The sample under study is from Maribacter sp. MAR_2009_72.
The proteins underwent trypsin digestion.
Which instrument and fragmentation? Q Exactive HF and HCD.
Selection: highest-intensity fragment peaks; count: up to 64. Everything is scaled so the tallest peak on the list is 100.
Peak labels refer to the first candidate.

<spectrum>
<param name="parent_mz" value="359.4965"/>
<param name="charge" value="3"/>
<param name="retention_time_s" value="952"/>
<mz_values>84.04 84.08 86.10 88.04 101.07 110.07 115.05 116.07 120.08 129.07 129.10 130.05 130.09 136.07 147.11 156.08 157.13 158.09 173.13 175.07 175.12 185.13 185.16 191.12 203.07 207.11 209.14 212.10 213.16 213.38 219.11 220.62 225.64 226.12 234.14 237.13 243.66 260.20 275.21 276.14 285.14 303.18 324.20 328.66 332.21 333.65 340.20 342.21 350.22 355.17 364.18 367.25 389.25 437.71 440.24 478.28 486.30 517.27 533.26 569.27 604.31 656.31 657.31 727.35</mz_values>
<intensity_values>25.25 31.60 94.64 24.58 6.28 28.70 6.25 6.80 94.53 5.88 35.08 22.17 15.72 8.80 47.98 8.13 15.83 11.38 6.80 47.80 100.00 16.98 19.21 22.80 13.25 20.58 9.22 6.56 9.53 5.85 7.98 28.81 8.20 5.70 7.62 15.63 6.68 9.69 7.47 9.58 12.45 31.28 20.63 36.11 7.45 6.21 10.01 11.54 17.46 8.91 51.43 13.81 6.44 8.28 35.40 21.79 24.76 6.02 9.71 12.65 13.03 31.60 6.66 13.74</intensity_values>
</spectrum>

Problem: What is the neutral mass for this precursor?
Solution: The neutral mass is 1075.468 Da, from (m/z − 1.00728) × 3.

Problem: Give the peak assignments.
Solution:
| m/z | ion |
|---|---|
| 175.12 | y1 +R |
| 303.18 | y3 +GA |
| 440.24 | y4 +H |
| 220.62 | y4++ |
| 569.27 | y5 +E |
| 285.14 | y5++ |
| 656.31 | y6 +S |
| 328.66 | y6++ |
| 727.35 | y7 +A |
| 364.18 | y7++ |
| 203.07 | b2 +DS |
| 158.09 | y1-NH3 |
| 276.14 | y5-H2O++ |
| 355.17 | y7-H2O++ |
| 88.04 | a1 |
| 175.07 | a2 |
| 101.07 | int(GA-CO) |
| 129.07 | int(GA) |
| 191.12 | int(FA-CO) |
| 219.11 | int(FA) |
| 84.04 | Imm-E-H2O |
| 110.07 | Imm-H |
| 120.08 | Imm-F |

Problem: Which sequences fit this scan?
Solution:
1) DSFASEHGAR (99%)

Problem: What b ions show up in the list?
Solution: b2.

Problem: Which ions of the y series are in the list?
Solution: y1, y3, y4, y5, y6 and y7.